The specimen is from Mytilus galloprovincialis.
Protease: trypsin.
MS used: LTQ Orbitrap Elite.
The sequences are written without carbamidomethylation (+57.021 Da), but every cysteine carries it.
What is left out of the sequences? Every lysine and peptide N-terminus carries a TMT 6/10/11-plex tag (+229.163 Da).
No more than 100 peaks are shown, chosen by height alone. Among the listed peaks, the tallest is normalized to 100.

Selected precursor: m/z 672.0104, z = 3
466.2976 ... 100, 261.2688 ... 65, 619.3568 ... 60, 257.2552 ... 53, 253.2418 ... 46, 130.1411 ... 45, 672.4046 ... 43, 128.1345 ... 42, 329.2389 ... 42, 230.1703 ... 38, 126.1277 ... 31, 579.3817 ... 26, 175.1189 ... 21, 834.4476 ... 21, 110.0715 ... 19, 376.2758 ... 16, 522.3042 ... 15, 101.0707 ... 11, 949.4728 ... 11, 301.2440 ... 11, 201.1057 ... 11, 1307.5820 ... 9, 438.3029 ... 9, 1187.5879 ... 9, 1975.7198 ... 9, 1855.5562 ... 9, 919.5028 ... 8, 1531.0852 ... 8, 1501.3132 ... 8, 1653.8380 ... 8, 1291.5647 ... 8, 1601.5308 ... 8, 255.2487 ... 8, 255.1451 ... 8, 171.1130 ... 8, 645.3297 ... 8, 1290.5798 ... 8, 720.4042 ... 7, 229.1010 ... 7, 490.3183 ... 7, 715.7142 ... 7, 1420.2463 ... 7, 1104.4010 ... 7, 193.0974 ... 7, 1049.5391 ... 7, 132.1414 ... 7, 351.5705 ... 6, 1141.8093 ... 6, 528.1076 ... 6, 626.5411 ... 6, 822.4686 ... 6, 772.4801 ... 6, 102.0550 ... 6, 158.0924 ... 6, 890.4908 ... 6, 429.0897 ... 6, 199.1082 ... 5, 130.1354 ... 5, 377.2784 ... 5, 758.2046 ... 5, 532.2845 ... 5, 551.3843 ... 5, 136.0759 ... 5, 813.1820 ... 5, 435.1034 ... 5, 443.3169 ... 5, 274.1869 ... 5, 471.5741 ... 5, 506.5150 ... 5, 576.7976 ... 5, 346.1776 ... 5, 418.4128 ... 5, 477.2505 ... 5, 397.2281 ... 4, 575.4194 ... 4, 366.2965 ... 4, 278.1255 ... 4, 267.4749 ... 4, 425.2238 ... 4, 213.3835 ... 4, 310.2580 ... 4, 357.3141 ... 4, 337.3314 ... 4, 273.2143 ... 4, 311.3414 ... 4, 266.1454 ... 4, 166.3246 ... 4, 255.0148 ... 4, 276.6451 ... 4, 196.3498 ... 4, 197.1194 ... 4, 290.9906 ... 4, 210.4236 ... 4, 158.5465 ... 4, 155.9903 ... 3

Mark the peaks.
101.0707 (immonium Q), 102.0550 (immonium E), 110.0715 (immonium H), 126.1277 (tag reporter), 128.1345 (tag reporter), 130.1354 (tag reporter), 130.1411 (tag reporter), 158.0924 (y1-NH3), 175.1189 (y1), 230.1703 (tag ion), 274.1869 (y2), 301.2440 (a1), 329.2389 (b1), 346.1776 (internal PTF), 438.3029 (a2), 466.2976 (b2), 522.3042 (y4), 551.3843 (a3), 579.3817 (b3), 619.3568 (y5), 720.4042 (y6), 822.4686 (b5), 834.4476 (y7), 949.4728 (y8), 1307.5820 (y11)

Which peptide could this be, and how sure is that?
VHIQDENDNTPTFVR (firm)

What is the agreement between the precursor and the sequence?
Since the calculated m/z is 672.0112, the error works out to -1.2 ppm.